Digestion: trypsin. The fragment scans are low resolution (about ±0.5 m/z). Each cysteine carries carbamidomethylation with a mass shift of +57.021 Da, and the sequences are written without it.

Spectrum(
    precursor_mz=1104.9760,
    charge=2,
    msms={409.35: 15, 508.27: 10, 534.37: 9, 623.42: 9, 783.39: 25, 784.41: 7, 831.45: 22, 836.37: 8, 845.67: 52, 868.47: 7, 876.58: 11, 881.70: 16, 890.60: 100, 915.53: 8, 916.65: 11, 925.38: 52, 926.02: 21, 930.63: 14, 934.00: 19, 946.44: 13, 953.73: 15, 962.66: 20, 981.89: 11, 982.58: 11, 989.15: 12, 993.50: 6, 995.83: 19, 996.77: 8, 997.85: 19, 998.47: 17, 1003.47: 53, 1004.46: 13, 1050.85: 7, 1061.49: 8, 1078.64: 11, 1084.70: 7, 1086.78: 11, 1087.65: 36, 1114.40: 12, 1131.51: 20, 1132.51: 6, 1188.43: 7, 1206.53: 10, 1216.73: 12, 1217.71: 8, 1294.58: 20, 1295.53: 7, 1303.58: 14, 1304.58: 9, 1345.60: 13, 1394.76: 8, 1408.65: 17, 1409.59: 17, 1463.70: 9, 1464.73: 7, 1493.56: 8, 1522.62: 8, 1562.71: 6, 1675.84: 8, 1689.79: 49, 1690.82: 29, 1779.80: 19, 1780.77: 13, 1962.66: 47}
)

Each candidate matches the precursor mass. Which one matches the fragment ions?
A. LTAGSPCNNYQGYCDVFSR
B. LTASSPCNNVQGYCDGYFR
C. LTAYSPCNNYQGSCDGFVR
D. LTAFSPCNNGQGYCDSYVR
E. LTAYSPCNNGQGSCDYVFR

A fits best.

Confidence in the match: confident
Explained peaks:
890.60,y14 2+
1003.47,y8
783.39,y6 or b8-H2O
1131.51,y9
962.66,y16 2+
1294.58,y10
1779.80,y14
934.00,y15 2+
997.85,y17 2+
1409.59,b13-NH3
1408.65,y11
409.35,y3
1004.46,y8 isotope
1780.77,y14 isotope
946.44,y7
989.15,y17-H2O 2+
1078.64,b10
1206.53,b11
508.27,y4
623.42,y5
1522.62,y12
1061.49,b10-NH3
915.53,b9
1295.53,y10 isotope
1188.43,b11-H2O
1132.51,y9 isotope